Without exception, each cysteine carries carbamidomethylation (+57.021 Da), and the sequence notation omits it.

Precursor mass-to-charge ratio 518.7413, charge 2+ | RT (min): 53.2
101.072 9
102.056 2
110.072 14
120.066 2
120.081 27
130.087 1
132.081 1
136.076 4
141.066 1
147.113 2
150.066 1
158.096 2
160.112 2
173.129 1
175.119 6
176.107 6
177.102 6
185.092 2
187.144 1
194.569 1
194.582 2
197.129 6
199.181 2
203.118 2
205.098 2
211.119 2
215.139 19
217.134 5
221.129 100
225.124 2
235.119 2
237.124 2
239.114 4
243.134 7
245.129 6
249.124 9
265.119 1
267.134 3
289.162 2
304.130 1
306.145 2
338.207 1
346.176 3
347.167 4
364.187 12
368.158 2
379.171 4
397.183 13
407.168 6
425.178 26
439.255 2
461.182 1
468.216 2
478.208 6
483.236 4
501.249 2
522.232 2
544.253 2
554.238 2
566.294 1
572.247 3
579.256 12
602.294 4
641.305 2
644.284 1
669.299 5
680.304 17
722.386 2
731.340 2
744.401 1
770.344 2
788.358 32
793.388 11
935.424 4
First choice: TFGETHPFT [99%]
Modified residues: none; Elemental formula: C48H65N11O15; Precursor mass error: +1.8 ppm; Source protein: Leukotriene A-4 hydrolase (LTA4H, P09960); Organism: Homo sapiens; Residues the ladder does not order: none
Fragment ions: y1+ = 120.07, y2+ = 267.13, y3+ = 364.19, y4+ = 501.25, y5+ = 602.29, y6+ = 731.34, y7+ = 788.36, y8+ = 935.42, y8++ = 468.22, b2+ = 249.12, b3+ = 306.15, b7+ = 770.34, y1-H2O+ = 102.06, y3-H2O+ = 346.18, y4-H2O+ = 483.24, a2+ = 221.13, FG-CO internal = 177.10, FG internal = 205.10, TH-CO internal = 211.12, PF-CO internal = 217.13, HP internal = 235.12, TH internal = 239.11, PF internal = 245.13, ETH internal = 368.16, GETH internal = 425.18, H immonium = 110.07, F immonium = 120.08

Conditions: organism=Homo sapiens. Dissociation method: HCD.